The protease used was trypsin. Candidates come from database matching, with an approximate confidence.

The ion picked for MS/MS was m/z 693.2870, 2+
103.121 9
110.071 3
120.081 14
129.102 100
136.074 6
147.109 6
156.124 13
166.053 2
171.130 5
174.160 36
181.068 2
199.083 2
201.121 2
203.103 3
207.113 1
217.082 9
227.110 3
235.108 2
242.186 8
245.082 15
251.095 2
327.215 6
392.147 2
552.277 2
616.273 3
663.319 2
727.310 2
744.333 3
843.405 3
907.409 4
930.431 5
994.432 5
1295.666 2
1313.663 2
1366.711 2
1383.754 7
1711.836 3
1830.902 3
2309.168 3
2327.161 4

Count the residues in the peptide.
Residue count: 11.

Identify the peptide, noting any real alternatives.
DEFSYQEM[Oxidation]IAH (0.99)

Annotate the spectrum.
immonium H 110.07, immonium F 120.08, immonium Y 136.07, a2 217.08, y2 227.11, b2 245.08, b3 392.15, y5-CH4SO 552.28, y5 616.27, y6-NH3 727.31, y6 744.33, y7-CH4SO 843.41, y7 907.41, y8-CH4SO 930.43, y8 994.43

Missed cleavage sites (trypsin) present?
None present.

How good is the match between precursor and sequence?
The calculated value is m/z 693.2875, and the resulting error is -0.8 ppm.

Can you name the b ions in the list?
b2 and b3.